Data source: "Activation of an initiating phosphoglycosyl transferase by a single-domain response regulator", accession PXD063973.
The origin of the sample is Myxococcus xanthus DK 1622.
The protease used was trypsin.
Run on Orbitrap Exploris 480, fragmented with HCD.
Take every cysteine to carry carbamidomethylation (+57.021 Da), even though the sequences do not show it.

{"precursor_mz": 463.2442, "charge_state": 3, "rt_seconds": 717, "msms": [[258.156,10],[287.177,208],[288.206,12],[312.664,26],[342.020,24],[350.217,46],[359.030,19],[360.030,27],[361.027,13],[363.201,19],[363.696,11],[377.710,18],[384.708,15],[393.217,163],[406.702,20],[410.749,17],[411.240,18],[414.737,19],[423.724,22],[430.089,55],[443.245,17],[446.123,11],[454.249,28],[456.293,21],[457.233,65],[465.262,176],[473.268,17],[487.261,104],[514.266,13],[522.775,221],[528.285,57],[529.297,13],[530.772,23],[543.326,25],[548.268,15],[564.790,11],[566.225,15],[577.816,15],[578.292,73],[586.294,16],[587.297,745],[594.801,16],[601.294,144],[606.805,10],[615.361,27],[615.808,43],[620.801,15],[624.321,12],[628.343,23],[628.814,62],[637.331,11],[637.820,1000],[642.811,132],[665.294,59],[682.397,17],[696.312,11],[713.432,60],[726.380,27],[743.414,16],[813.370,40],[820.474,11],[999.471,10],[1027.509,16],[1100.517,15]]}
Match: LTEDTERSPIAR
Confidence: secure
Mods: none
Formula: C57H98N18O22
Calculated mass: 1386.7103 Da
Precursor mass error: +0.3 ppm
Intensity explained: 58%
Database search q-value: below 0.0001
Taxon: Myxococcus xanthus
Fragment annotation: 456.293 [y4], 543.326 [y5], 350.217 [y6(2+)], 414.737 [y7(2+)], 465.262 [y8(2+)], 522.775 [y9(2+)], 587.297 [y10(2+)], 637.820 [y11(2+)], 682.397 [y6-NH3], 1027.509 [y9-NH3], 514.266 [y9-NH3(2+)], 578.292 [y10-H2O(2+)], 628.814 [y11-H2O(2+)]